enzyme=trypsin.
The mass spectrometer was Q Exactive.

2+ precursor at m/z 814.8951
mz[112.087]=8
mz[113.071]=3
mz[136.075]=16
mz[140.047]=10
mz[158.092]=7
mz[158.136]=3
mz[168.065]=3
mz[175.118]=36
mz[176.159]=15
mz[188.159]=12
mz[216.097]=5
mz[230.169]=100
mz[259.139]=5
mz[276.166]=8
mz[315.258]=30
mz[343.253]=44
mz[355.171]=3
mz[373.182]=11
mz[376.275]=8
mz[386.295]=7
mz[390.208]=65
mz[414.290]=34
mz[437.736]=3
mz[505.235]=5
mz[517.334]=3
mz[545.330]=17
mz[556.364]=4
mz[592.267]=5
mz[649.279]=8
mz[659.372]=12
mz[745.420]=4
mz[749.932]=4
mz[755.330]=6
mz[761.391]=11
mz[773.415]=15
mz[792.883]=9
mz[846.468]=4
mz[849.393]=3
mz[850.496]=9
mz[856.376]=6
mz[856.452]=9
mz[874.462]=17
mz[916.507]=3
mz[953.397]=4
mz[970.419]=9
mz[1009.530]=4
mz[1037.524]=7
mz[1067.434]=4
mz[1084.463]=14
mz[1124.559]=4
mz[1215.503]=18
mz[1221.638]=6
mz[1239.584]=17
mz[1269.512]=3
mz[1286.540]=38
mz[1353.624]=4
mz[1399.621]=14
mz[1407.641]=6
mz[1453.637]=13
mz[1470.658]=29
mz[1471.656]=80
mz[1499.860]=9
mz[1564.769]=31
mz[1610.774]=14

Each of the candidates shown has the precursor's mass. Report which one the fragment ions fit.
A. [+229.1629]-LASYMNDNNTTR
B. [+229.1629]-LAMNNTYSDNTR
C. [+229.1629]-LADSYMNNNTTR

B
Matched b and y ions: 7 for A, 21 for B and 7 for C.

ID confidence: high, 99%
Ion assignments:
175.118 y1
276.166 y2
390.208 y3
505.235 y4
592.267 y5
755.330 y6
856.376 y7
970.419 y8
1084.463 y9
1215.503 y10
1286.540 y11
343.253 b1
414.290 b2
545.330 b3
659.372 b4
773.415 b5
874.462 b6
1037.524 b7
1124.559 b8
1239.584 b9
1353.624 b10
158.092 y1-NH3
259.139 y2-NH3
373.182 y3-NH3
953.397 y8-NH3
1067.434 y9-NH3
1269.512 y11-NH3
856.452 b6-H2O
315.258 a1
386.295 a2
517.334 a3
745.420 a5
846.468 a6
1009.530 a7
216.097 internal NT
112.087 imm R-NH3
136.075 imm Y
230.169 tag ion